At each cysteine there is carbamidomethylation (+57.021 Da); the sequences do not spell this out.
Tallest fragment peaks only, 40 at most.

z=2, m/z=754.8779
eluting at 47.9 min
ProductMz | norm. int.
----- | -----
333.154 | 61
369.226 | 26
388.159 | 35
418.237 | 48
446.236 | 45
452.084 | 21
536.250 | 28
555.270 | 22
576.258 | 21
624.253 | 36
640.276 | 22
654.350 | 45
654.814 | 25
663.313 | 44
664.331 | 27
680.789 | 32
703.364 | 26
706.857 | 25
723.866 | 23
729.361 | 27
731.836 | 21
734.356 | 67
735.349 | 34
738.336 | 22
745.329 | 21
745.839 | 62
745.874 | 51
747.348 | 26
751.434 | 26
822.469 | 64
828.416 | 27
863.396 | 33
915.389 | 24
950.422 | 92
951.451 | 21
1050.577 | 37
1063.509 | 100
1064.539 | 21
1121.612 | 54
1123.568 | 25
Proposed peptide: FANILSEACSLQR, 0.90
Elemental formula: C64H105N19O21S
Error: -2.7 ppm
Share of listed intensity explained: 35%
Observed mass: 1507.741 Da
Annotated peaks: {"b3": 333.154, "b4": 446.236, "y5": 663.313, "y6": 734.356, "precursor-H2O(2+)": 745.874, "b8-H2O": 828.416, "y7": 863.396, "y8": 950.422, "y9": 1063.509}

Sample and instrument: Sample conditions: organism: Macaca fascicularis; material: sperm. Digested with trypsin. Mass spectrometer: timsTOF Pro.